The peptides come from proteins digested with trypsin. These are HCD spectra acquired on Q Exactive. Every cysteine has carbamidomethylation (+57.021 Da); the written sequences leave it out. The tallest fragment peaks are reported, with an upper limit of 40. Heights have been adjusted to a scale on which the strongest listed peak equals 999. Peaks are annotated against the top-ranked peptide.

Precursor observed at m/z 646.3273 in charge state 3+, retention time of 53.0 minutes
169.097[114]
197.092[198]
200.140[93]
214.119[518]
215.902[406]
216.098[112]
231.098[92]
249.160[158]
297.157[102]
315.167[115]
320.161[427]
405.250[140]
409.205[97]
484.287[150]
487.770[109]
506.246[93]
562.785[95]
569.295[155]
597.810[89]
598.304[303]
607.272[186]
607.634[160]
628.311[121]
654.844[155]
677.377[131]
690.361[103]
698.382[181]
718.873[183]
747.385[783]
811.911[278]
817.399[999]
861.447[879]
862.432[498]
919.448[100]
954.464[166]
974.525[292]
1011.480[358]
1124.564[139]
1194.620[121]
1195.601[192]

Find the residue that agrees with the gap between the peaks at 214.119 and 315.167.
Gap of 101.048 observed, consistent with residue mass 101.048 for threonine (T).

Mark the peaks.
817.399 -> y8, 409.205 -> y8(2+), 954.464 -> y9 +H, 1011.480 -> y10 +G, 506.246 -> y10(2+), 1124.564 -> y11 +L, 562.785 -> y11(2+), 1195.601 -> y12 +A, 598.304 -> y12(2+), 654.844 -> y13(2+) +I, 690.361 -> y14(2+) +A, 718.873 -> y15(2+) +G, 747.385 -> y16(2+) +G, 811.911 -> y17(2+) +E, 862.432 -> y18(2+) +T, 919.448 -> y19(2+) +N, 214.119 -> b2 +VN, 315.167 -> b3 +T, 231.098 -> y4-H2O(2+), 197.092 -> b2-NH3, 297.157 -> b3-H2O, 216.098 -> internal-NT

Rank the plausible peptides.
VNTEGGAIALGHPLGASGCR
Confidence: very strong

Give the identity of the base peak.
Assignment for m/z 817.399: y8, i.e. the last 8 residues (PLGASGCR), charge 1+.

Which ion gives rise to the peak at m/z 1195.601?
m/z 1195.601 = y12; the last 12 residues (ALGHPLGASGCR), charge 1+.